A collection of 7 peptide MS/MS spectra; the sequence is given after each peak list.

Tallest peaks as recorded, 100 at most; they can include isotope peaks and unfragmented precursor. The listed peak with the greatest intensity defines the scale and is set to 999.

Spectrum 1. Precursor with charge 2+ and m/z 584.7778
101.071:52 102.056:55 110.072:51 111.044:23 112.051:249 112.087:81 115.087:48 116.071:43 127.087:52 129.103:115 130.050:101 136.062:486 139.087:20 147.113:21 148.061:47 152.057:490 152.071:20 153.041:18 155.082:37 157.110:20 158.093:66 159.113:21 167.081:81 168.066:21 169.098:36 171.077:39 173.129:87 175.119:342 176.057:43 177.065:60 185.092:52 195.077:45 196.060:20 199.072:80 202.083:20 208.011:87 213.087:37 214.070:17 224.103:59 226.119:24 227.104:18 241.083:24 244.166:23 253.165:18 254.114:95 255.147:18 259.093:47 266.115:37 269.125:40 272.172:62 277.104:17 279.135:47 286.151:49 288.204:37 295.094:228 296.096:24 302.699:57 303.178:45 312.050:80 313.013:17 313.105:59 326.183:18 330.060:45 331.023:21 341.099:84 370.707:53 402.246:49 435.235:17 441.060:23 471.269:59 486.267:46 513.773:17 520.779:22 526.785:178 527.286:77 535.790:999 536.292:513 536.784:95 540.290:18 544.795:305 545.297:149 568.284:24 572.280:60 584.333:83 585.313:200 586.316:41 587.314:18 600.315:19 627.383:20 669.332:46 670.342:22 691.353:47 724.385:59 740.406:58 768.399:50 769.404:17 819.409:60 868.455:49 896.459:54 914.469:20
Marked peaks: 175.119 [y(1)+], 303.178 [y(2)+], 402.246 [y(3)+], 130.050 [b(1)+], 486.267 [b(4)+], 600.315 [b(5)+], 157.110 [y(1)-H2O+], 158.093 [y(1)-NH3+], 286.151 [y(2)-NH3+], 471.269 [y(4)-H3PO4+], 199.072 [b(2)-H2O+], 669.332 [b(6)-H3PO4+], 768.399 [b(7)-H3PO4+], 896.459 [b(8)-H3PO4+], 102.056 [a(1)+], 535.790 [precursor-H3PO4++], 101.071 [imm(Q)], 112.087 [imm(R-NH3)], 536.292 [precursor-H3PO4++ 13C], 769.404 [b(7)-H3PO4+ 13C]
Peptide matches:
1. [+42.0106]-SSLRNS[+79.9663]VQR, probability 0.99
Theoretical neutral mass: 1167.5398 Da
Mass error: +1.1 ppm
Bonds covered: 6 of 8
Neutral mass: 1167.541 Da

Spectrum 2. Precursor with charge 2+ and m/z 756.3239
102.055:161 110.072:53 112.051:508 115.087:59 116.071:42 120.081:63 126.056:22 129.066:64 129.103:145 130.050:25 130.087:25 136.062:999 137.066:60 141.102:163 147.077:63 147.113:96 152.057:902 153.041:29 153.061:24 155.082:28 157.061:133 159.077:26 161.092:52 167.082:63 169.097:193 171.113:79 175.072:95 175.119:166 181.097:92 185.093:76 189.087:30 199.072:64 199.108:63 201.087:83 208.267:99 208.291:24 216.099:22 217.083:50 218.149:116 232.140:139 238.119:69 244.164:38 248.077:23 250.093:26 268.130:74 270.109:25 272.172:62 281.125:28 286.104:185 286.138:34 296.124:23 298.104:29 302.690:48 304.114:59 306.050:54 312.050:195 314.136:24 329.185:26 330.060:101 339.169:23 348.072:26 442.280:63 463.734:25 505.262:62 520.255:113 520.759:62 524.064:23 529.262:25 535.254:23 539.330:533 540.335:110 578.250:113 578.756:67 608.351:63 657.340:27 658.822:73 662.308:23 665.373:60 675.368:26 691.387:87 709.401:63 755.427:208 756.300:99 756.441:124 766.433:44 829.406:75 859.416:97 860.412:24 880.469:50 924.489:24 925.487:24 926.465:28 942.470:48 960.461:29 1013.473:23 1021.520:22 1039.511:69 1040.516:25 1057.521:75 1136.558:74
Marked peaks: 175.119 [y(1)+], 232.140 [y(2)+], 442.280 [y(4)+], 539.330 [y(5)+], 175.072 [b(2)+], 304.114 [b(3)+], 608.351 [y(6)-H3PO4+], 709.401 [y(7)-H3PO4+], 924.489 [y(9)-H3PO4+], 1039.511 [y(10)-H3PO4+], 520.255 [y(10)-H3PO4++], 157.061 [b(2)-H2O+], 286.104 [b(3)-H2O+], 147.077 [a(2)+], 102.055 [imm(E)], 520.759 [y(10)-H3PO4++ 13C], 540.335 [y(5)+ 13C], 925.487 [y(9)-H3PO4+ 13C], 1040.516 [y(10)-H3PO4+ 13C]
Peptide matches:
1. SSEADNTTS[+79.9663]PPIGR, probability 0.95
Theoretical neutral mass: 1510.6301 Da
Mass error: +2.1 ppm
Bonds covered: 6 of 13
Neutral mass: 1510.633 Da

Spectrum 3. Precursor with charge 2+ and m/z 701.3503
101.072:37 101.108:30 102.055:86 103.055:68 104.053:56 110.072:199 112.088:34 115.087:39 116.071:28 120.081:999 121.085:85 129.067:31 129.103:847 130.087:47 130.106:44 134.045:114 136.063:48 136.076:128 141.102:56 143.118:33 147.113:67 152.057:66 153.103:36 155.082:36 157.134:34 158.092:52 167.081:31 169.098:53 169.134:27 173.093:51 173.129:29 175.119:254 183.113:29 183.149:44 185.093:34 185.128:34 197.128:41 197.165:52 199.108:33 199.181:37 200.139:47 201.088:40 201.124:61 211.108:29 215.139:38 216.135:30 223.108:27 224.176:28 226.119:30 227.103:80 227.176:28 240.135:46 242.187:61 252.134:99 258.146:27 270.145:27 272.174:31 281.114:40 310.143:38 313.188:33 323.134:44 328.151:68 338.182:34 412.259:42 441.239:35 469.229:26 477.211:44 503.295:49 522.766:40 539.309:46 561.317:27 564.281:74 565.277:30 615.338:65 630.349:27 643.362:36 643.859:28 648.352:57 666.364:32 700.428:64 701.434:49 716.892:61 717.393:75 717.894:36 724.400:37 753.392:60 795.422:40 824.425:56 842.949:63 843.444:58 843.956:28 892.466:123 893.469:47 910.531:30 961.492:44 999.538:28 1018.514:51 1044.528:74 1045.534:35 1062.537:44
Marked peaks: 175.119 [y(1)+], 561.317 [y(4)+], 648.352 [y(5)+], 795.422 [y(6)+], 892.466 [y(7)+], 242.187 [b(2)+], 158.092 [y(1)-NH3+], 630.349 [y(5)-H2O+], 961.492 [y(8)-H3PO4+], 1062.537 [y(9)-H3PO4+], 224.176 [b(2)-H2O+], 412.259 [b(4)-H3PO4+], 101.108 [a(1)+], 112.088 [imm(R-NH3)], 120.081 [imm(F)], 121.085 [imm(F) 13C], 893.469 [y(7)+ 13C]
Peptide matches:
1. KLTS[+79.9663]PFSWLSR, probability 0.95
Theoretical neutral mass: 1400.6854 Da
Mass error: +0.5 ppm
Bonds covered: 6 of 10
Neutral mass: 1400.686 Da

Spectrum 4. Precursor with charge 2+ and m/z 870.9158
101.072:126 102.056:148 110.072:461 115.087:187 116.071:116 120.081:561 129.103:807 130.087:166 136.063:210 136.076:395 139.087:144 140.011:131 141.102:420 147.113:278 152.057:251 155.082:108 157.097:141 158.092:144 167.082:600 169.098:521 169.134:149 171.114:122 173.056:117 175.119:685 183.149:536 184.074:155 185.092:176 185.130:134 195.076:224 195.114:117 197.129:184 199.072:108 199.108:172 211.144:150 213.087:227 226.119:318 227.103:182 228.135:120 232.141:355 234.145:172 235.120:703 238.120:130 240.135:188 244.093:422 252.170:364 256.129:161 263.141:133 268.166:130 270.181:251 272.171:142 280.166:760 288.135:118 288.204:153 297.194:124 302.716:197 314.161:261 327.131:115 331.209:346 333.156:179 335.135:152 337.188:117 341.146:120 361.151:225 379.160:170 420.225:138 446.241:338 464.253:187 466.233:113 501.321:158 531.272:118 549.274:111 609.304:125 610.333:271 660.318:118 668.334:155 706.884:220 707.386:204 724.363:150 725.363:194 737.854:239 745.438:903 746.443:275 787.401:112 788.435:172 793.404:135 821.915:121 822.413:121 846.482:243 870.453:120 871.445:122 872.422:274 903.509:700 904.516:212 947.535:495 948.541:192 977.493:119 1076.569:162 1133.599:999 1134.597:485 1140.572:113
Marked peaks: 175.119 [y(1)+], 232.141 [y(2)+], 331.209 [y(3)+], 501.321 [y(5)+], 745.438 [y(7)+], 846.482 [y(8)+], 947.535 [y(9)+], 1076.569 [y(10)+], 1133.599 [y(11)+], 158.092 [y(1)-NH3+], 706.884 [y(14)-H3PO4++], 213.087 [b(2)-H2O+], 102.056 [a(1)+], 268.166 [internal-PIG], 270.181 [internal-GIV], 120.081 [imm(F)], 707.386 [y(14)-H3PO4++ 13C], 746.443 [y(7)+ 13C], 948.541 [y(9)+ 13C], 1134.597 [y(11)+ 13C]
Peptide matches:
1. ETS[+79.9663]PIGETTPFGIVGR, probability 0.90
2. ET[+79.9663]SPIGETTPFGIVGR, probability 0.05
Theoretical neutral mass: 1739.8131 Da
Mass error: +2.2 ppm
Bonds covered: 9 of 15
Neutral mass: 1739.817 Da

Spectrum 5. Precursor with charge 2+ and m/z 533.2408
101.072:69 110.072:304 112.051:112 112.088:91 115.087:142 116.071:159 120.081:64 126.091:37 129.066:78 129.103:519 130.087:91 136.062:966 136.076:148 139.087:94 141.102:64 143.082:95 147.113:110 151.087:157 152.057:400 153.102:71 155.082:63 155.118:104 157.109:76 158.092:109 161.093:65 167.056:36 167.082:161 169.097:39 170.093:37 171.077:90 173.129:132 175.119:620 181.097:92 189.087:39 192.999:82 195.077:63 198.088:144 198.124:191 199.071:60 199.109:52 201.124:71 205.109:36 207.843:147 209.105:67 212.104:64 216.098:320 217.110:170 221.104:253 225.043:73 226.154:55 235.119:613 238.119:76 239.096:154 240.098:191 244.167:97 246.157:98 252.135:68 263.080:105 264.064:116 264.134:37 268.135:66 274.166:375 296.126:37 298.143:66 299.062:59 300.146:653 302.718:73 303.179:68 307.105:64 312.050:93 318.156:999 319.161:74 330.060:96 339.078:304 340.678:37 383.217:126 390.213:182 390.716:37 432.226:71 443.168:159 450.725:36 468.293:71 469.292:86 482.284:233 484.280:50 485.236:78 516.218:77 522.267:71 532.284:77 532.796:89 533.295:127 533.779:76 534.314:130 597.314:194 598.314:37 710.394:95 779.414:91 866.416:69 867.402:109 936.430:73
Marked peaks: 175.119 [y(1)+], 246.157 [y(2)+], 383.217 [y(3)+], 482.284 [y(4)+], 597.314 [y(5)+], 710.394 [y(6)+], 189.087 [b(2)+], 157.109 [y(1)-H2O+], 158.092 [y(1)-NH3+], 779.414 [y(7)-H3PO4+], 390.213 [y(7)-H3PO4++], 171.077 [b(2)-H2O+], 161.093 [a(2)+], 110.072 [imm(H)], 112.088 [imm(R-NH3)], 390.716 [y(7)-H3PO4++ 13C], 598.314 [y(5)+ 13C]
Peptide matches:
1. STS[+79.9663]LDVHAR, probability 0.95
Theoretical neutral mass: 1064.4652 Da
Mass error: +1.7 ppm
Bonds covered: 7 of 8
Neutral mass: 1064.467 Da

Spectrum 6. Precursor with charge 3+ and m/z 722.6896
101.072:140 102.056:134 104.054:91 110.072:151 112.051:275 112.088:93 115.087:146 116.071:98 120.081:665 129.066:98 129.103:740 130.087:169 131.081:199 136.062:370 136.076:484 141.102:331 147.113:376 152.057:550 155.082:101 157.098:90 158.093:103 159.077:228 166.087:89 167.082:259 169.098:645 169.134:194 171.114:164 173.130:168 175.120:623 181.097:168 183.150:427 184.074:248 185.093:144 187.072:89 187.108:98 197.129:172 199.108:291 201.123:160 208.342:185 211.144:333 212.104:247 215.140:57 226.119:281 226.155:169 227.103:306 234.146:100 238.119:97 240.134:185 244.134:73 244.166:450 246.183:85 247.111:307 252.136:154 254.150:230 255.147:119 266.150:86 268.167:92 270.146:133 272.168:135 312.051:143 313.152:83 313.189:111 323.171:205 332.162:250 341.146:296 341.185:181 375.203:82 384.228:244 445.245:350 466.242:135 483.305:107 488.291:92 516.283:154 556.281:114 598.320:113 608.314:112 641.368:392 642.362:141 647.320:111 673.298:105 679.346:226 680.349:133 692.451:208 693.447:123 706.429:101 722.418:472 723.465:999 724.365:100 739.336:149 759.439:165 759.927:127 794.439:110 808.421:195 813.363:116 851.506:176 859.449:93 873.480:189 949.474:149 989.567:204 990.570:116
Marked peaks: 147.113 [y(1)+], 244.166 [y(2)+], 739.336 [y(7)+], 949.474 [y(9)+], 169.098 [b(2)+], 240.134 [b(3)+], 516.283 [b(5)+], 679.346 [b(6)+], 129.103 [y(1)-H2O+], 130.087 [y(1)-NH3+], 226.155 [y(2)-H2O+], 313.189 [y(3)-H3PO4+], 157.098 [y(3)-H3PO4++], 384.228 [y(4)-H3PO4+], 641.368 [y(7)-H3PO4+], 851.506 [y(9)-H3PO4+], 466.242 [y(9)-H2O++], 141.102 [a(2)+], 488.291 [a(5)+], 268.167 [internal-PLG], 332.162 [internal-PAY], 341.146 [internal-PEN], 445.245 [internal-PAYL], 102.056 [imm(E)], 136.076 [imm(Y)], 680.349 [b(6)+ 13C]
Peptide matches:
1. APAYLYPTPENPLGTVAS[+79.9663]PK, probability 0.99
Theoretical neutral mass: 2165.0446 Da
Mass error: +1.1 ppm
Bonds covered: 8 of 19
Neutral mass: 2165.047 Da

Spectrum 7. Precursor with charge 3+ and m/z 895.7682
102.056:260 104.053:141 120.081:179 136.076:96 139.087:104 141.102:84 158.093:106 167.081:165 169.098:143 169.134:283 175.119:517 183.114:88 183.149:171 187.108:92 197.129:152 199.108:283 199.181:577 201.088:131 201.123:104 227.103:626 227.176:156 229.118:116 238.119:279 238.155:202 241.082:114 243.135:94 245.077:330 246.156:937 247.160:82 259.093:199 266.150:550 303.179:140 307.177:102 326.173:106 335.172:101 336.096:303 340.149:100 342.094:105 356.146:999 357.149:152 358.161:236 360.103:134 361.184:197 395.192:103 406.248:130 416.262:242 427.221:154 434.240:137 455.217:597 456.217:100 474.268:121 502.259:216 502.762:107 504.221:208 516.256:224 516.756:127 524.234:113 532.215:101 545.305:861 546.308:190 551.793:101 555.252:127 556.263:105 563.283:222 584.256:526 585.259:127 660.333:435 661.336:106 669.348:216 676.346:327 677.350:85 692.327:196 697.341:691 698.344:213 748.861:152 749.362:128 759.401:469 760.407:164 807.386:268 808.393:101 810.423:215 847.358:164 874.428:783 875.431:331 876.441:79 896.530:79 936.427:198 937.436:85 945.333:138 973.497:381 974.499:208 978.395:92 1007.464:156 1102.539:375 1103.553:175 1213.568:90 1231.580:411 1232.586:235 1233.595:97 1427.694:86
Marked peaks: 175.119 [y(1)+], 303.179 [y(2)+], 416.262 [y(3)+], 545.305 [y(4)+], 660.333 [y(5)+], 759.401 [y(6)+], 874.428 [y(7)+], 973.497 [y(8)+], 1102.539 [y(9)+], 1231.580 [y(10)+], 1427.694 [y(12)+], 227.176 [b(2)+], 810.423 [b(7)+], 158.093 [y(1)-NH3+], 1213.568 [y(10)-H2O+], 748.861 [y(13)-H3PO4++], 199.181 [a(2)+], 326.173 [internal-PVE], 336.096 [internal-PAS[+79.9663]], 340.149 [internal-EEV-H2O], 356.146 [internal-PEE], 358.161 [internal-EEV], 455.217 [internal-PEEV], 532.215 [internal-PAS[+79.9663]PV], 584.256 [internal-PEEVE], 697.341 [internal-PEEVEL], 102.056 [imm(E)], 357.149 [internal-PEE 13C], 456.217 [internal-PEEV 13C], 546.308 [y(4)+ 13C], 585.259 [internal-PEEVE 13C], 661.336 [y(5)+ 13C], 698.344 [internal-PEEVEL 13C], 749.362 [y(13)-H3PO4++ 13C], 760.407 [y(6)+ 13C], 875.431 [y(7)+ 13C], 876.441 [y(7)+ 13C2], 974.499 [y(8)+ 13C], 1232.586 [y(10)+ 13C], 1233.595 [y(10)+ 13C2]
Peptide matches:
1. IIPEEVELPAS[+79.9663]PVEEVDVDELQR, probability 0.99
Theoretical neutral mass: 2684.2834 Da
Mass error: -0.2 ppm
Bonds covered: 13 of 22
Neutral mass: 2684.283 Da

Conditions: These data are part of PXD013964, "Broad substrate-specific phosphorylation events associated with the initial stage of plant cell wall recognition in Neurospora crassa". Taxonomy: Neurospora crassa. The digest was prepared with trypsin. The instrument was Q Exactive.